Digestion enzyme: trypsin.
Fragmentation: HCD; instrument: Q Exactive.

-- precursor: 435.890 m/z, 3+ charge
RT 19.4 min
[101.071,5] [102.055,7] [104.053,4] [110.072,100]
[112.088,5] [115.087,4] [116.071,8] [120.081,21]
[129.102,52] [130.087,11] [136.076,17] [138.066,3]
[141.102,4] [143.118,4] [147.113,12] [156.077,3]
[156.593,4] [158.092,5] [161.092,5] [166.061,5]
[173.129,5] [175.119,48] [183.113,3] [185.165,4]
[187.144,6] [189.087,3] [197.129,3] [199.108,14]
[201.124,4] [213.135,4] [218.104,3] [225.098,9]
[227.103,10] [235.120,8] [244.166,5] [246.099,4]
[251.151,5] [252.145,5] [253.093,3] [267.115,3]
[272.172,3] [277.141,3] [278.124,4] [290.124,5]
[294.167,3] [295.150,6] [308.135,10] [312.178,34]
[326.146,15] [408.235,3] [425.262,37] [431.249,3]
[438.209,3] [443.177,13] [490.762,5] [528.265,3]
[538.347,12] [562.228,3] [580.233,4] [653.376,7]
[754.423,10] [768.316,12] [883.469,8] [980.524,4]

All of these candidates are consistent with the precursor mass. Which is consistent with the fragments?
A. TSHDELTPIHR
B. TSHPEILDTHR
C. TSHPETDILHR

It's C: TSHPETDILHR. The counts of b and y ions that match are 9 for A, 9 for B and 14 for C.

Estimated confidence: 99%
Assigned peaks: y1 (175.119), y2 (312.178), y2 2+ (156.593), y3 (425.262), y3 2+ (213.135), y4 (538.347), y5 (653.376), y6 (754.423), y7 (883.469), y8 (980.524), y8 2+ (490.762), b2 (189.087), b3 (326.146), b7 (768.316), y1-NH3 (158.092), y2-H2O (294.167), y2-NH3 (295.150), y3-NH3 (408.235), b3-H2O (308.135), a2 (161.092), internal PE-CO (199.108), internal SH (225.098), internal PE (227.103), internal HP (235.120), internal LH (251.151), internal PETD (443.177), immonium E (102.055), immonium H (110.072), immonium R-NH3 (112.088)